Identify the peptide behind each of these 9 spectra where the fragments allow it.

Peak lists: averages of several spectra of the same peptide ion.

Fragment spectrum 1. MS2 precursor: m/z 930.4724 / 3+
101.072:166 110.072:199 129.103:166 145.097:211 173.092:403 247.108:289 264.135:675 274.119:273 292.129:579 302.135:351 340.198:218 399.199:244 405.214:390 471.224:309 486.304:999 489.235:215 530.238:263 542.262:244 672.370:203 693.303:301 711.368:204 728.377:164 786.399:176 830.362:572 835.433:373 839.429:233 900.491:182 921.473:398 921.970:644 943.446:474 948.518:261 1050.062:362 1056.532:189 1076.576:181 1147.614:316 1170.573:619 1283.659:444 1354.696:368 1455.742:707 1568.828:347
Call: TAEMTGVPKDQLEQ[+0.9840]LAQLYADPNKK
Confidence in the match: 45%
Other contenders: TAEMTGVPKDQ[+0.9840]LEQLAQLYADPNKK (confidence 45%)
The site of the modification is ambiguous.
Protein's organism: Escherichia coli
Fragment ions for the leading candidate: [(101.072, "immonium Q"), (129.103, "y1-H2O"), (145.097, "a2"), (173.092, "b2"), (302.135, "b3"), (340.198, "int PNK"), (405.214, "int QLY"), (486.304, "y4"), (672.370, "y6"), (711.368, "int PKDQLE"), (835.433, "y7"), (948.518, "y8"), (1076.576, "y9"), (1147.614, "y10")]

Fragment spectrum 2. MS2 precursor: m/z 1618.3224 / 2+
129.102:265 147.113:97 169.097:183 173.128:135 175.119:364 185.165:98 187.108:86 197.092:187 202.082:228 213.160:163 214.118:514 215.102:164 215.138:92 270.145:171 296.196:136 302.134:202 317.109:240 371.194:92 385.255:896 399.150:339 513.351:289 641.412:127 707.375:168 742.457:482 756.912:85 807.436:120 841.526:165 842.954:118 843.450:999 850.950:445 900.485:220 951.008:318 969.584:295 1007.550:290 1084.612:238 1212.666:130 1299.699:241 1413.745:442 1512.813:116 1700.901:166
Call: M[+15.9949]FEQRVNSDVLTVSTVNSQDQVTQKPLR
Confidence in the match: 99%
PTMs: oxidation on M1
Share of listed intensity explained: 72%
Protein's organism: Escherichia coli
Fragment ions: [(169.097, "int VS-H2O"), (175.119, "y1"), (185.165, "int VL-CO"), (187.108, "int VS"), (202.082, "int NS"), (213.160, "int VL"), (214.118, "int VN"), (215.102, "int DV"), (215.138, "int LT"), (302.134, "int SDV"), (317.109, "int NSD"), (385.255, "y3"), (513.351, "y4"), (641.412, "y5"), (742.457, "y6"), (807.436, "y14++"), (841.526, "y7"), (850.950, "y15++"), (900.485, "y16++"), (951.008, "y17++"), (969.584, "y8"), (1007.550, "y18++"), (1084.612, "y9"), (1212.666, "y10"), (1299.699, "y11"), (1413.745, "y12"), (1512.813, "y13"), (1700.901, "y15")]

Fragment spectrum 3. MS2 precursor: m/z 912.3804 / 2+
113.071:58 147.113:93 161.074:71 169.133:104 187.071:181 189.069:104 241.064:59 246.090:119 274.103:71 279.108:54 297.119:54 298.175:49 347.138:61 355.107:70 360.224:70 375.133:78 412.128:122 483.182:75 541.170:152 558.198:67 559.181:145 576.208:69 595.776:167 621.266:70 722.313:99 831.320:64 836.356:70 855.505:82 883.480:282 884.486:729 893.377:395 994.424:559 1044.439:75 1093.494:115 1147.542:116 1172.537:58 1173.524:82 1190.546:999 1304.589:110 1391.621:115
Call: GMGESNPVTGNTC[+57.0215]D[+43.9898]NVK
Confidence in the match: 90%
PTMs: carbamidomethylation on C13 and carboxylation on D14
Share of listed intensity explained: 16%
Protein's organism: Escherichia coli
Fragment ions: [(147.113, "y1"), (161.074, "a2"), (189.069, "b2"), (246.090, "b3"), (347.138, "a4"), (360.224, "y3"), (375.133, "b4"), (558.198, "b6-H2O"), (559.181, "b6-NH3"), (576.208, "b6"), (1044.439, "b11")]

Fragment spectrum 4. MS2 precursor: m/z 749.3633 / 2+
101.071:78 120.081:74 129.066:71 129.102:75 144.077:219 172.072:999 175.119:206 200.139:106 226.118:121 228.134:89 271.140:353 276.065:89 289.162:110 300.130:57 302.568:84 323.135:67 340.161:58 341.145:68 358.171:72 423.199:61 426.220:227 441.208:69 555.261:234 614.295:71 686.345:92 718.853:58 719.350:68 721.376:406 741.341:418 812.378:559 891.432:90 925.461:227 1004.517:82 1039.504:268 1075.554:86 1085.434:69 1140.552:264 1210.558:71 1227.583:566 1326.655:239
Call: [+43.0058]-QVSTNLAWEHNR
Confidence in the match: 99%
PTMs: carbamylation on the N-terminus
Share of listed intensity explained: 78%
Protein's organism: Escherichia coli
Fragment ions: [(101.071, "immonium Q"), (144.077, "a1"), (172.072, "b1"), (175.119, "y1"), (200.139, "int NL-CO"), (228.134, "int NL"), (271.140, "b2"), (289.162, "y2"), (340.161, "b3-H2O"), (341.145, "b3-NH3"), (358.171, "b3"), (426.220, "y3"), (441.208, "b4-H2O"), (555.261, "y4"), (614.295, "y10++"), (686.345, "b6"), (741.341, "y5"), (812.378, "y6"), (925.461, "y7"), (1039.504, "y8"), (1140.552, "y9"), (1210.558, "y10-NH3"), (1227.583, "y10"), (1326.655, "y11")]

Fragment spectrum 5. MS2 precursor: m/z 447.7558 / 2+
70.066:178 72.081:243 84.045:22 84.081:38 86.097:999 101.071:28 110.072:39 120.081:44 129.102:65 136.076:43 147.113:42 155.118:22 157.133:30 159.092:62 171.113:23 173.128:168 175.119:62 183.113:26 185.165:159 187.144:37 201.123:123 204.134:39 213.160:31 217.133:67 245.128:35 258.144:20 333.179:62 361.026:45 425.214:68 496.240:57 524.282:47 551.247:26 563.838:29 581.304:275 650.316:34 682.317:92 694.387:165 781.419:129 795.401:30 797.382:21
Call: LSLGVSYR
Confidence in the match: 99%
PTMs: none
Share of listed intensity explained: 64%
Protein's organism: Escherichia coli
Fragment ions: [(72.081, "immonium V"), (86.097, "immonium L/I"), (136.076, "immonium Y"), (171.113, "int LG"), (173.128, "a2"), (175.119, "y1"), (183.113, "b2-H2O"), (201.123, "b2"), (258.144, "int SLG"), (425.214, "y3"), (524.282, "y4"), (581.304, "y5"), (694.387, "y6"), (781.419, "y7")]

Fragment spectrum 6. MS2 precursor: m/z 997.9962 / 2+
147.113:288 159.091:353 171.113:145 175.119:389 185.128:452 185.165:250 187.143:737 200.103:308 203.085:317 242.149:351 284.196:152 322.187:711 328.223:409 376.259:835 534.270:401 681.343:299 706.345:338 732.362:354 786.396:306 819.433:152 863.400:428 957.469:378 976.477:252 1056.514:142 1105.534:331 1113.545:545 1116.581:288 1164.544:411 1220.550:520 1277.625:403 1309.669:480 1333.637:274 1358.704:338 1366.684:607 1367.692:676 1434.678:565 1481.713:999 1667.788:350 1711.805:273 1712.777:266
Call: LAVGY[+57.0215]TLDELMNDITGGR
Confidence in the match: 99%
PTMs: carbamidomethylation on Y5
Share of listed intensity explained: 25%
Protein's organism: Escherichia coli
Fragment ions: [(175.119, "y1"), (185.128, "b2"), (284.196, "b3"), (732.362, "y7"), (863.400, "y8"), (976.477, "y9"), (1105.534, "y10"), (1220.550, "y11"), (1333.637, "y12"), (1434.678, "y13"), (1711.805, "y15")]

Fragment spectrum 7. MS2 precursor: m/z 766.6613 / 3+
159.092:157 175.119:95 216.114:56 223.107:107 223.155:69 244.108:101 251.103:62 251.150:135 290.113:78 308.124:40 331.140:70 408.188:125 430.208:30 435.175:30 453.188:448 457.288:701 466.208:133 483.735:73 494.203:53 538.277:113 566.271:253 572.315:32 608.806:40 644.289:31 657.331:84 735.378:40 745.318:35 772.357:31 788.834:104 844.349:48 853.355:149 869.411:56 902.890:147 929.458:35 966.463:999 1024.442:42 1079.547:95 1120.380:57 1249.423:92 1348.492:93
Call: YSGWVESSDNDEH[+57.0215]YDPGKR
Confidence in the match: 95%
PTMs: carbamidomethylation on H13
Share of listed intensity explained: 43%
Protein's organism: Escherichia coli
Fragment ions: [(159.092, "immonium W"), (175.119, "y1"), (223.107, "a2"), (251.103, "b2"), (290.113, "b3-H2O"), (308.124, "b3"), (331.140, "int SGW"), (430.208, "int SGWV"), (457.288, "y4"), (466.208, "a4"), (494.203, "b4"), (572.315, "y5"), (644.289, "y10++"), (735.378, "y6"), (745.318, "y12++"), (788.834, "y13++"), (844.349, "y14-H2O++"), (853.355, "y14++"), (902.890, "y15++"), (929.458, "y7"), (1024.442, "y17++")]

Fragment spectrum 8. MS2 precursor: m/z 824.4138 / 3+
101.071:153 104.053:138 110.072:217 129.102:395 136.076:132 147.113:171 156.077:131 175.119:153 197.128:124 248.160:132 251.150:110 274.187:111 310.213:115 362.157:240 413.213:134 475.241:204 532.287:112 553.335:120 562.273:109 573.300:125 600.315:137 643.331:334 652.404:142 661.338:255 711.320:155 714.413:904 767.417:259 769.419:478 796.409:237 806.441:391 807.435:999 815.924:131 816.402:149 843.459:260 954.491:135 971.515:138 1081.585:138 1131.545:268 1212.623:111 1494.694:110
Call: DKPVIVVDGS[+14.0157]GMQC[+57.0215]QEPANALTK
Confidence in the match: 90%
PTMs: methylation on S10 and carbamidomethylation on C14
Share of listed intensity explained: 39%
Protein's organism: Escherichia coli
Fragment ions: [(101.071, "immonium Q"), (104.053, "immonium M"), (129.102, "y1-H2O"), (147.113, "y1"), (248.160, "y2"), (310.213, "int PVI"), (532.287, "b11-H2O++"), (553.335, "b5"), (652.404, "b6"), (714.413, "y7"), (843.459, "y8"), (954.491, "y9-NH3"), (971.515, "y9"), (1081.585, "b11"), (1131.545, "y10"), (1212.623, "b12")]

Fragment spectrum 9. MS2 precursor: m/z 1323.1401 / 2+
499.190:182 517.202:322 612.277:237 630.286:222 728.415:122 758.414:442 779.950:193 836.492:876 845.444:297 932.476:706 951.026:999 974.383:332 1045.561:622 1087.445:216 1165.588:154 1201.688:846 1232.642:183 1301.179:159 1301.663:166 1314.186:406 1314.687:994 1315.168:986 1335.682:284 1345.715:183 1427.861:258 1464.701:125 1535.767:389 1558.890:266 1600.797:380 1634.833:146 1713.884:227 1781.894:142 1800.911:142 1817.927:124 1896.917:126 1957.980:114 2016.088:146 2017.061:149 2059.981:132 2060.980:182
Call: NVEGSVYDFVAEGIEEQAEYLKR
Confidence in the match: 90%
PTMs: none
Share of listed intensity explained: 13%
Protein's organism: Escherichia coli
Fragment ions: [(1165.588, "y9"), (1335.682, "y11"), (1464.701, "y12"), (1535.767, "y13"), (1634.833, "y14"), (1781.894, "y15"), (1896.917, "y16"), (2059.981, "y17"), (2060.980, "y17 iso1")]

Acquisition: The sample originates from Escherichia coli. Method used for fragmentation: HCD.